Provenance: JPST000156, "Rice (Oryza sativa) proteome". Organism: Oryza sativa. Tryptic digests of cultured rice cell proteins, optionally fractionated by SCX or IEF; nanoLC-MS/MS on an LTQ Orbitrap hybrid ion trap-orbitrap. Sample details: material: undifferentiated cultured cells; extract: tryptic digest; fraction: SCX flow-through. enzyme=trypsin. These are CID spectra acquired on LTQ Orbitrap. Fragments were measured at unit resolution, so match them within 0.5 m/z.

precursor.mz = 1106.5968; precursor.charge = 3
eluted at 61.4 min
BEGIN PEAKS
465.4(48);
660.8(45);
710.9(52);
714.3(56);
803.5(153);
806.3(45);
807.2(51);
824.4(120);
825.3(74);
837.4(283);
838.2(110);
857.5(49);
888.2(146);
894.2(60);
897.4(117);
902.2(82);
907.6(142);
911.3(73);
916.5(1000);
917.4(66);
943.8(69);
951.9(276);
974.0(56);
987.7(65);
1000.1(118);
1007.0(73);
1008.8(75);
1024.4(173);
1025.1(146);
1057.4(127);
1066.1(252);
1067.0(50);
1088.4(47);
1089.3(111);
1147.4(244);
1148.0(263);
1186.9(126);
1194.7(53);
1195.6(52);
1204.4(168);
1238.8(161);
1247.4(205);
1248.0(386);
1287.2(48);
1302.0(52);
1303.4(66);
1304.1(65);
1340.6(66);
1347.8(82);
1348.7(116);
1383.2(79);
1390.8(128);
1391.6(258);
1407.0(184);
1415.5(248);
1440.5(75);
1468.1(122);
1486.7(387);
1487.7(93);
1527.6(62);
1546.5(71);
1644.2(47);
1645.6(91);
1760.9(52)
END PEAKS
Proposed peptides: {"LNPLVSSLSLYDIAGTPGVAADVSHINAPAQVK": "fairly confident"}
PTMs: none; Molecular formula: C148H241N39O47; Calculated monoisotopic mass: 3316.7667 Da; Precursor mass error: +0.6 ppm; Explained intensity: 56%; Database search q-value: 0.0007; Source protein: Malate dehydrogenase (Os01g0649100, A2ZW04); Position in protein: 49-81; Neutral mass: 3316.769 Da; Order not fixed by the main ion series: L1-V5, P17-K33
Marked peaks:
m/z 916.5: y19^2
m/z 1486.7: b14
m/z 1248.0: y25^2
m/z 837.4: y17^2
m/z 951.9: y20^2
m/z 1148.0: y23^2
m/z 1391.6: y28^2
m/z 1066.1: y22^2
m/z 1415.5: b13
m/z 1024.4: b10
m/z 1204.4: y24^2
m/z 1238.8: y25-18^2
m/z 888.2: y18^2
m/z 907.6: y19-18^2
m/z 824.4: b8
m/z 1487.7: b14 M+1
m/z 1347.8: y27^2
m/z 1008.8: y21^2
m/z 825.3: b8 M+1
m/z 1304.1: y26^2
m/z 1287.2: b26-18^2
m/z 806.3: b8-18